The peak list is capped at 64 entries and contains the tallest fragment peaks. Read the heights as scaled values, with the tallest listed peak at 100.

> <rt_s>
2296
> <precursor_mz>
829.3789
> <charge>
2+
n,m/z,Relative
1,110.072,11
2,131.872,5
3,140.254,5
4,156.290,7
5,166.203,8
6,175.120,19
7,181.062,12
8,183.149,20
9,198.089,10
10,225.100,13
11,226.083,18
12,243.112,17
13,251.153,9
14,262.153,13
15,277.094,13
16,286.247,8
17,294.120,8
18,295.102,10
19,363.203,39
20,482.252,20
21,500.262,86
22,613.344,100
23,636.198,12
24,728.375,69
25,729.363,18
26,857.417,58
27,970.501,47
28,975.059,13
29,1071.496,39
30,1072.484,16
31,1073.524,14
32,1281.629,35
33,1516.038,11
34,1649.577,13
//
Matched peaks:
y5 613.34
y4 500.26
y6 728.38
y7 857.42
y8 970.50
y3 363.20
y4-H2O 482.25
y1 175.12
y2 262.15
imm. H 110.07
IH internal 251.15
Putative IDs:
  [+43.0058]-NC[+57.0215]PIC[+57.0215]LEDIHTSR [confident, 99%]
Mods: carbamylation on the N-terminus, carbamidomethylation on C2 and carbamidomethylation on C5
Calculated mass: 1656.7348 Da
Protein: RING finger and CHY zinc finger domain-containing protein 1 (RCHY1, Q96PM5)
Observed mass: 1656.743 Da

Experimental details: This sample is of Homo sapiens origin. Fragmentation = HCD.